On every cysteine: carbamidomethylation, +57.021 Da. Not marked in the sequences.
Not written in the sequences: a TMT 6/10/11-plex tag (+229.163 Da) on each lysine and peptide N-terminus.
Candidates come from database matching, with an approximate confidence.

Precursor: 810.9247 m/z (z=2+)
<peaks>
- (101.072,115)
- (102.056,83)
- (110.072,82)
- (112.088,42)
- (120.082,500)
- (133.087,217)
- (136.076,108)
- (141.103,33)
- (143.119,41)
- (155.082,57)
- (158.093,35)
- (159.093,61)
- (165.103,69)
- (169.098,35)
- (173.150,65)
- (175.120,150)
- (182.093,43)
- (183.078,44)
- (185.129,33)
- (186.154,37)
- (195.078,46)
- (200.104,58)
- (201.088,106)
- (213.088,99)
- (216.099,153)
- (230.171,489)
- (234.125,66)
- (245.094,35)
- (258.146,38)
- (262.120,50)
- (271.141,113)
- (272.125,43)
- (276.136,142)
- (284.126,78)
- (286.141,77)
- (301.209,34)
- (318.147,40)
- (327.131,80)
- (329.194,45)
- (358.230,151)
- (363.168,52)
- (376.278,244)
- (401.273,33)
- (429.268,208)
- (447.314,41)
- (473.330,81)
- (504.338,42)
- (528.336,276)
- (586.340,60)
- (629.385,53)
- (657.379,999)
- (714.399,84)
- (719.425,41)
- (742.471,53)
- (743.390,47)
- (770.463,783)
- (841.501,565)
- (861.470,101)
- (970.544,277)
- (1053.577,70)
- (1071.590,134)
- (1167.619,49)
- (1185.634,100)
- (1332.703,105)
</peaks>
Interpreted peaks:
| m/z | ion |
|---|---|
| 358.230 | b1 +Q |
| 429.268 | b2 +A |
| 528.336 | b3 +V |
| 657.379 | b4 +E |
| 770.463 | b5 +I |
| 841.501 | b6 +A |
| 970.544 | b7 +E |
| 1071.590 | b8 +T |
| 1185.634 | b9 +N |
| 1332.703 | b10 +F |
| 271.141 | y3-18 |
| 272.125 | y3-17 |
| 1053.577 | b8-18 |
| 1167.619 | b9-18 |
| 401.273 | a2 |
| 629.385 | a4 |
| 742.471 | a5 |
| 183.078 | AE-18 internal |
| 185.129 | IA internal |
| 200.104 | QA internal |
| 201.088 | AE internal |
| 216.099 | TN internal |
| 234.125 | NF-28 internal |
| 262.120 | NF internal |
| 276.136 | FQ internal |
| 363.168 | TNF internal |
| 101.072 | imm. Q |
| 102.056 | imm. E |
| 120.082 | imm. F |
| 230.171 | whole tag |
Suggested sequence: QAVEIAETNFQAA (confidence 0.99)
Modifications: only the fixed ones; Theoretical neutral mass: 1619.8358 Da; Mass error: -0.6 ppm; Matched intensity: 71%; From protein: Phasin (phaP1, Q0KBV4); Species: Cupriavidus necator; Measured neutral mass: 1619.835 Da; Cleavage: one end was not made by the enzyme

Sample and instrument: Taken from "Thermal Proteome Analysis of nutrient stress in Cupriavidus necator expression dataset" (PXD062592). Taxon: Cupriavidus necator H16. Recorded for this sample: strain: H16; material: cells. Proteins were digested with trypsin. Tandem mass spectra were obtained on Q Exactive. Charge deconvolution was applied to those fragments whose charge was readable.